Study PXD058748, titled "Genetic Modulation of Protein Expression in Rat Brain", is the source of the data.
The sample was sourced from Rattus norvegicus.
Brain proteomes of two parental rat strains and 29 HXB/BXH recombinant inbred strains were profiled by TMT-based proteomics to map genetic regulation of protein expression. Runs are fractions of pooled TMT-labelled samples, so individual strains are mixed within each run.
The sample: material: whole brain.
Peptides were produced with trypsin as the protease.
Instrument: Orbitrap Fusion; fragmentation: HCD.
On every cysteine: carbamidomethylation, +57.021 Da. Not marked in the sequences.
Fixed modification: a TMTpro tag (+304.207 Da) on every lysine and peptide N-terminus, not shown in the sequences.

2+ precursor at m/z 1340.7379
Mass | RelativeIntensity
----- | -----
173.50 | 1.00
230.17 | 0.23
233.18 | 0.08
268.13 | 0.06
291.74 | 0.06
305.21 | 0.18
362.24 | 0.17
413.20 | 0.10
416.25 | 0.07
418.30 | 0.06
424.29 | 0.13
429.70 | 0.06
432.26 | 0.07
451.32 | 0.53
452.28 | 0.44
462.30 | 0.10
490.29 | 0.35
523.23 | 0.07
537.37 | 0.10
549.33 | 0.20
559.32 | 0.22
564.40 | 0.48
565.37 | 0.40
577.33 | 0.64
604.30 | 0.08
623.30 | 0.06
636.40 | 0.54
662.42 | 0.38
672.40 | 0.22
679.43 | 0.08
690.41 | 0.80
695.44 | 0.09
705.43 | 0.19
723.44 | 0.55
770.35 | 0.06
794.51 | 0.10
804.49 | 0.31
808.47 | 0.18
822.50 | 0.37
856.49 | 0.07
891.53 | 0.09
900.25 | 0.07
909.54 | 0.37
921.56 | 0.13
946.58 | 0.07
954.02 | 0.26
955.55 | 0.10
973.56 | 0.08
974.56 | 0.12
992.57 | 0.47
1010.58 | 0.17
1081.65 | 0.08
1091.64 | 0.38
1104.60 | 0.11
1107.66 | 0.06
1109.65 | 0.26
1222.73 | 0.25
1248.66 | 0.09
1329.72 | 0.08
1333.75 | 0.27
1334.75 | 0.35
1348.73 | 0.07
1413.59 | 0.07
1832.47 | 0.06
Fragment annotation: 305.21 (intact tag), 362.24 (b1), 413.20 (internal SVPE), 451.32 (y1), 462.30 (a2), 490.29 (b2), 549.33 (a3), 559.32 (b3-H2O), 564.40 (y2), 577.33 (b3), 662.42 (a4), 672.40 (b4-H2O), 679.43 (y3), 690.41 (b4), 808.47 (y4), 856.49 (b6-H2O), 921.56 (y5), 955.55 (b7-H2O), 973.56 (b7), 1104.60 (b8), 1107.66 (y7), 1248.66 (b10), 1329.72 (b11-H2O), 1333.75 (y9), 1334.75 (y9 13C)
Peptide matches: {"GQSLPSVMGSVPESVLEDIK": "almost certain, 99%"}
Mods: only the fixed ones | Molecular formula: C105[13C]14H200N24[15N]4O38S | Precursor error: -1.4 ppm | Matched intensity: 43% | Cleavages seen: 14 of 19 | Source protein: Actin related protein 10 (Actr10, A0A8I6A8R4) | Precursor neutral mass: 2679.461 Da | Residues the ladder does not order: P5-V7, G9-S10, P12-E13, S14-V15